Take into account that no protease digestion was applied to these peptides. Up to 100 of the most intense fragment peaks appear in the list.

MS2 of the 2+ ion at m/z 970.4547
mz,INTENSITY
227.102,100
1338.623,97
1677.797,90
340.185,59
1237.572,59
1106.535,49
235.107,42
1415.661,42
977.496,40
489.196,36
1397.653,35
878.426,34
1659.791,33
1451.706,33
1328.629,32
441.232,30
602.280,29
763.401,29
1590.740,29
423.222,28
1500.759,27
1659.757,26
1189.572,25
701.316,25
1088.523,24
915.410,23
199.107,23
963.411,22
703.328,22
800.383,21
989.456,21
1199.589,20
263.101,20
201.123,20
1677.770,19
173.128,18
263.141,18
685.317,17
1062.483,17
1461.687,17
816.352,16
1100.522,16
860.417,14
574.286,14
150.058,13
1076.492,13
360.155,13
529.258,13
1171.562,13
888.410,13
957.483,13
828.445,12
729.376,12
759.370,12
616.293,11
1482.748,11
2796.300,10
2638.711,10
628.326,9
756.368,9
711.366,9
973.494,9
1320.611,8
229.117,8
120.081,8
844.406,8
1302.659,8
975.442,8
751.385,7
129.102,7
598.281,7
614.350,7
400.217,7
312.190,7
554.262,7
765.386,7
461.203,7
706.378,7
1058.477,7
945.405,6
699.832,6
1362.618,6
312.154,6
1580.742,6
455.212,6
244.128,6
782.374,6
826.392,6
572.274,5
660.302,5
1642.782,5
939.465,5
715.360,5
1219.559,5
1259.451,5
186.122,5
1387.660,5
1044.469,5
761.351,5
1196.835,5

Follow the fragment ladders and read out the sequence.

The precursor at m/z 970.4547, charge 2+, has a neutral mass of 1938.895 Da.

The y series goes from the C-terminus, and its starting value is water plus a proton (19.018):
y1 150.058: +131.040 = M
y2 263.141: +113.083 = L/I
y? 706.378: +443.237 = a stretch that the mass alone does not identify
y? 763.401: +57.023 = G
y? 878.426: +115.025 = D
y? 977.496: +99.070 = V
y? 1106.535: +129.039 = E
y? 1237.572: +131.037 = M
y? 1338.623: +101.051 = T
y? 1451.706: +113.083 = L/I
y? 1580.742: +129.036 = E
y? 1677.797: +97.055 = P
The last y ion falls 262.11 short of MH+, which corresponds to a gap consistent with D + F

Stepping through the b ions from the N-terminus, beginning from a proton (1.007):
b2 263.101: +262.094 = a gap consistent with D + F, or M + M
b3 360.155: +97.054 = P
b4 489.196: +129.041 = E
b5 602.280: +113.084 = L/I
b6 703.328: +101.048 = T
b8 963.411: +260.083 = a gap consistent with E + M
b9 1062.483: +99.072 = V
b? 1362.618: +300.135 = a gap consistent with H + Y, or N + W
b? 1461.687: +99.069 = V
b? 1590.740: +129.053 = E
b? 1677.770: +87.030 = S
Taking water and the last b ion from MH+ leaves 244.12 = a gap consistent with F + P, or L/I + M

The complement of y 706.378 lies 128.09 from b 1362.618: K

Putting the steps together: [262.094]PELTMEVDGKVESLM. This is not a full sequence. I and L are not distinguished.

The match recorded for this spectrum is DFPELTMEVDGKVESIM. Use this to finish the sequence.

Gap 262.094 -> DF (262.095)
Calculated mass 1938.895 Da; observed 1938.895 Da.

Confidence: confident
Annotated peaks:
* 120.081 = F immonium
* 150.058 = y1
* 173.128 = int SI-CO
* 186.122 = int GK
* 199.107 = int PE-CO
* 201.123 = int SI
* 227.102 = int PE
* 229.117 = int EV
* 235.107 = a2
* 263.101 = b2
* 263.141 = y2
* 340.185 = int PEL
* 360.155 = b3
* 400.217 = int VDGK
* 441.232 = int PELT
* 461.203 = y4-H2O
* 489.196 = b4
* 572.274 = int PELTM
* 574.286 = a5
* 602.280 = b5
* 685.317 = b6-H2O
* 701.316 = int PELTME
* 703.328 = b6
* 706.378 = y6
* 763.401 = y7
* 816.352 = b7-H2O
* 860.417 = y8-H2O
* 878.426 = y8
* 945.405 = b8-H2O
* 963.411 = b8
* 977.496 = y9
* 1044.469 = b9-H2O
* 1062.483 = b9
* 1088.523 = y10-H2O
* 1106.535 = y10
* 1219.559 = y11-H2O
* 1237.572 = y11
* 1320.611 = y12-H2O
* 1338.623 = y12
* 1362.618 = b12
* 1451.706 = y13
* 1461.687 = b13
* 1580.742 = y14
* 1590.740 = b14
* 1659.757 = b15-H2O
* 1659.791 = y15-H2O
* 1677.770 = b15
* 1677.797 = y15